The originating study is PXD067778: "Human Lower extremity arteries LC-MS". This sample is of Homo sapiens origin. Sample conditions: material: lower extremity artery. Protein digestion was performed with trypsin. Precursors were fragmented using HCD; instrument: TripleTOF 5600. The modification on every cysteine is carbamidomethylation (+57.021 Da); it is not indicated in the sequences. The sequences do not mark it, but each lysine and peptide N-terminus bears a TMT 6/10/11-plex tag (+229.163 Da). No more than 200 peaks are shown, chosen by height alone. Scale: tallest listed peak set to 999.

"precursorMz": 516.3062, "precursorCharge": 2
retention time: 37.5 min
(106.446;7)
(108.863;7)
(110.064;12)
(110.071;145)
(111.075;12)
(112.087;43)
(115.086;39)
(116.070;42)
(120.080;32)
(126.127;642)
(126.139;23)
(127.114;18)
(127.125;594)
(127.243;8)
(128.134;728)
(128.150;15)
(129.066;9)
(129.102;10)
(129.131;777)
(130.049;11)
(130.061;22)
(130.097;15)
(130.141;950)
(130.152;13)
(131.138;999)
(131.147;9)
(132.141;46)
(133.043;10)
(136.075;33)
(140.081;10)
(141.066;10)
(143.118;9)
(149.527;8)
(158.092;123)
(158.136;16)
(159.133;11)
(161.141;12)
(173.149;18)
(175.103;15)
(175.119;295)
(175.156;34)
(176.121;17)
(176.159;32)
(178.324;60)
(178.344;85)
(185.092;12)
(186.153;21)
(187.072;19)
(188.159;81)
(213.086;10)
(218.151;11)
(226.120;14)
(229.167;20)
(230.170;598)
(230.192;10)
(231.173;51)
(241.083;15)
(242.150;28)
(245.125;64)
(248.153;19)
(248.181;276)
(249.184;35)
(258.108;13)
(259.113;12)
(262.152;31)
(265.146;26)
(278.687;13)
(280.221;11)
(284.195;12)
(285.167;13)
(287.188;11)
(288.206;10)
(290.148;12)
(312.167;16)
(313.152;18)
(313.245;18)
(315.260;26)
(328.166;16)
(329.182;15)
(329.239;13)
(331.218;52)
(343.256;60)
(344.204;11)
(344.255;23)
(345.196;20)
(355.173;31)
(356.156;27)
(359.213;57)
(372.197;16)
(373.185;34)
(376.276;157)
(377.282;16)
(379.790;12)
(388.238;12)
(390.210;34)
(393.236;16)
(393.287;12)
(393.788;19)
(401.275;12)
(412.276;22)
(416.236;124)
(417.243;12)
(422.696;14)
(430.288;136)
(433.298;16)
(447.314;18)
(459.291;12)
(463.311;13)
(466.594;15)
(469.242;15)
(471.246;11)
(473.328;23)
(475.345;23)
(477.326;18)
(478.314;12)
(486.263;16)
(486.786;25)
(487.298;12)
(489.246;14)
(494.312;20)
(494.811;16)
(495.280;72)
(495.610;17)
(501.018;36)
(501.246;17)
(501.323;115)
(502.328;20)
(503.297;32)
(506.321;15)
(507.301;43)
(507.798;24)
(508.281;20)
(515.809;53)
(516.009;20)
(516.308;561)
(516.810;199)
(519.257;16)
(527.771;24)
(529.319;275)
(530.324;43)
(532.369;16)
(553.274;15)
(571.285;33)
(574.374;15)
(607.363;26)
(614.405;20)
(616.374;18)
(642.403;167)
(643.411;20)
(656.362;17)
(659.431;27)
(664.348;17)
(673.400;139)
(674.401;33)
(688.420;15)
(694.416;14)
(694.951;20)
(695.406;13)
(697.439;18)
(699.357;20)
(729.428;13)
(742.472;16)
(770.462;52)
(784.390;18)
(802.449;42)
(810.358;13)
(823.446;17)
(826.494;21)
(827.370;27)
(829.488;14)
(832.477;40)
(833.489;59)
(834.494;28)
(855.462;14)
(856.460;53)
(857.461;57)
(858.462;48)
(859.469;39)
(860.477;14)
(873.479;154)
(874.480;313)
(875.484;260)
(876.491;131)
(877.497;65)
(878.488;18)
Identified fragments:
y1+: 175.119
y2+: 262.152
y3+: 390.210
y4+: 503.297
y5+: 616.374
y6+: 673.400
b1+: 359.213
b2+: 416.236
b3+: 529.319
b4+: 642.403
b5+: 770.462
y1-NH3+: 158.092
y2-NH3+: 245.125
y3-H2O+: 372.197
y3-NH3+: 373.185
y4-NH3+: 486.263
a1+: 331.218
a2+: 388.238
a3+: 501.323
a4+: 614.405
a5+: 742.472
prec-H2O++: 507.301
prec++: 516.308
internal-GIL: 284.195
internal-LQS: 329.182
imm R-NH3: 112.087
whole tag: 230.170
reporter ion: 126.127
reporter ion: 127.125
reporter ion: 128.134
reporter ion: 129.131
reporter ion: 130.141
reporter ion: 131.138
reporter ion: 131.147
reporter ion 13C: 132.141
y1+ 13C: 176.121
whole tag 13C: 231.173
b2+ 13C: 417.243
a3+ 13C: 502.328
prec-H2O++ 13C: 507.798
prec++ 13C: 516.810
b3+ 13C: 530.324
b4+ 13C: 643.411
y6+ 13C: 674.401
Possible identities:
* EGILQSR	firm
Mods: only the fixed ones | Elemental formula: C41[13C]4H79N12[15N]O14 | Calculated monoisotopic mass: 1030.5974 Da | Error: +0.4 ppm | Share of listed intensity explained: 65% | Bonds covered: 6 of 6 | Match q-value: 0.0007 | Protein: Alpha-parvin (PARVA, Q9NVD7) | Position in protein: 222-228 | Precursor neutral mass: 1030.598 Da